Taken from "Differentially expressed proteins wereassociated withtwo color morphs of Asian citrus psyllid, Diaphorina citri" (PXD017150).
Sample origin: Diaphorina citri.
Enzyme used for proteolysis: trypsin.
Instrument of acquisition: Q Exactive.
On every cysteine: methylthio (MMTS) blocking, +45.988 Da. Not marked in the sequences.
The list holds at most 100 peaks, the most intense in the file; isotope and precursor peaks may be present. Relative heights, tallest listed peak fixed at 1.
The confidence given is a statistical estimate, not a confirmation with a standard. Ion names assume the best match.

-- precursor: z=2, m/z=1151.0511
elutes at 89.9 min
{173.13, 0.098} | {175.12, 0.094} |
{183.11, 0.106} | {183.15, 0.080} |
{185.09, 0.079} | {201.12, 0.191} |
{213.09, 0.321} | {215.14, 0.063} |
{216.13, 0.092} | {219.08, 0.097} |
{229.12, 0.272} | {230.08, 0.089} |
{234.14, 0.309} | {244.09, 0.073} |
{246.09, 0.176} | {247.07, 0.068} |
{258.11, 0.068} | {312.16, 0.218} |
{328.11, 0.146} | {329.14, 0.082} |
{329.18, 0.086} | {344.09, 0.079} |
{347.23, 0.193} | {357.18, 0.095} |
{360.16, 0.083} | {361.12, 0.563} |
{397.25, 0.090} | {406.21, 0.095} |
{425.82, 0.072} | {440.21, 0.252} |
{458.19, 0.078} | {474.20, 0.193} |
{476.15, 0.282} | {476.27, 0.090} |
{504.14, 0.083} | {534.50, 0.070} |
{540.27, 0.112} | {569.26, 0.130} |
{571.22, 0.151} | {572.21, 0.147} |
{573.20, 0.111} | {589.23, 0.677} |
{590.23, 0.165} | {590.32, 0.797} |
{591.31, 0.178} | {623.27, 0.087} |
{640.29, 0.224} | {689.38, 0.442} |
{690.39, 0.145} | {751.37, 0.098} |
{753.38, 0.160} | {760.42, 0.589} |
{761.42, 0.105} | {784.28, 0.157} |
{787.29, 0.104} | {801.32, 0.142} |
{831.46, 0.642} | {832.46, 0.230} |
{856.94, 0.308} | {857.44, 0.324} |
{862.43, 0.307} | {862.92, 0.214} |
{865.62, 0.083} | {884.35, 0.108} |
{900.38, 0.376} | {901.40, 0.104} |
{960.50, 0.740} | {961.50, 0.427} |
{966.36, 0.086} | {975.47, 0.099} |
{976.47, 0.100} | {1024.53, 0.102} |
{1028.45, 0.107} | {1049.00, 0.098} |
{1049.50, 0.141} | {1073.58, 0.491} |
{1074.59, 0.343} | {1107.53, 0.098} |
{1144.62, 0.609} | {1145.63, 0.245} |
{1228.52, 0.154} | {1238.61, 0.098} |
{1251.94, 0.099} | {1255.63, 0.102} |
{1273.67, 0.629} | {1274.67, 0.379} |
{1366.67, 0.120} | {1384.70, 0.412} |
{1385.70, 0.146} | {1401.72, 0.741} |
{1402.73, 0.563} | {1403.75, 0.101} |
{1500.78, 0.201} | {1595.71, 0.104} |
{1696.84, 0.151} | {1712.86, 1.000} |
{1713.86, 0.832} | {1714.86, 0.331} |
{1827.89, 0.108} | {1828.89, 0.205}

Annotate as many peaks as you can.
y16 1712.86, y16 M+1 1713.86, y5 590.32, y13 1401.72, y9 960.50, b5 589.23, y8 831.46, y12 1273.67, y11 1144.62, y7 760.42, DMN internal 361.12, y13 M+1 1402.73, y10 1073.58, y6 689.38, y9 M+1 961.50, y13-17 1384.70, y12 M+1 1274.67, b8 900.38, y16 M+2 1714.86, y16^2 M+1 857.44, DP internal 213.09, y2 234.14, y16^2 856.94, DMND internal 476.15, b2 229.12, PDVQ internal 440.21, y11 M+1 1145.63, y8 M+1 832.46, PDVQEA internal 640.29, PDV internal 312.16, y17 M+1 1828.89, y14 1500.78, y3 347.23, b4 474.20, a2 201.12, MN internal 246.09, b5 M+1 590.23, b7-17 784.28, b11 1228.52, b5-18 571.22, b5-17 572.21, DPD internal 328.11, y13-17 M+1 1385.70, y6 M+1 690.39, b7 801.32, y17 1827.89, b9 1028.45, y7 M+1 761.42, DM-28 internal 219.08, VQE internal 357.18, y2-18 216.13, y4 476.27, ND internal 230.08, b3 360.16, QEA internal 329.14, DP-28 internal 185.09, NE internal 244.09, DM internal 247.07

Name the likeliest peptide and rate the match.
* LDMNDPDVQEAIEAAVNELSK	0.99